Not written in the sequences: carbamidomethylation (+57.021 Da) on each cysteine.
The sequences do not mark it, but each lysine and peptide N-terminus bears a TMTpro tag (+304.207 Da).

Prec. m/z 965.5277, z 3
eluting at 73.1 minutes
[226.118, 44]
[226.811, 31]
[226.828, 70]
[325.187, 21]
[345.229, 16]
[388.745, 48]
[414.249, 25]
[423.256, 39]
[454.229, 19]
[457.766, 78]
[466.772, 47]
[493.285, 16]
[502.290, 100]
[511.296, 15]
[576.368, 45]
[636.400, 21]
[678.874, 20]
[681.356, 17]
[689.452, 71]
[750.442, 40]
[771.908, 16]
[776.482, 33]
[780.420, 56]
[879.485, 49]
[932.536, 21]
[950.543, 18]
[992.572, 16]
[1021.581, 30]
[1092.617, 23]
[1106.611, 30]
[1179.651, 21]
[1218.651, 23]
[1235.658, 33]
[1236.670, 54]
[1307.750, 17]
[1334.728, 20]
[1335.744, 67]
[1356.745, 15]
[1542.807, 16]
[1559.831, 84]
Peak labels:
y3: 636.40
y4: 750.44
y5: 879.49
y6: 992.57
y7: 1106.61
y8: 1235.66
y9: 1334.73
y11: 1559.83
y11(2+): 780.42
b3: 576.37
b4: 689.45
b5: 776.48
b7: 950.54
b8: 1021.58
b9: 1092.62
b10: 1179.65
b11: 1236.67
b12: 1335.74
y11-17: 1542.81
y11-17(2+): 771.91
b7-18: 932.54
b11-18: 1218.65
a12: 1307.75
internal PQ: 226.12
internal VPQ: 325.19
internal PQVE: 454.23
internal PQVENL: 681.36
Match: TGLLSSSAASGVPQVENLENKGQ
Confidence: 99%
Modifications: only the fixed ones; Calculated mass: 2893.5642 Da; Precursor error: -1.0 ppm; Bond coverage: 16 of 22; Residues whose order the peaks leave open: T1-L3, P13-Q14, K21-Q23

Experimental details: Protease for the digest: trypsin. The instrument in this experiment was Orbitrap Fusion Lumos.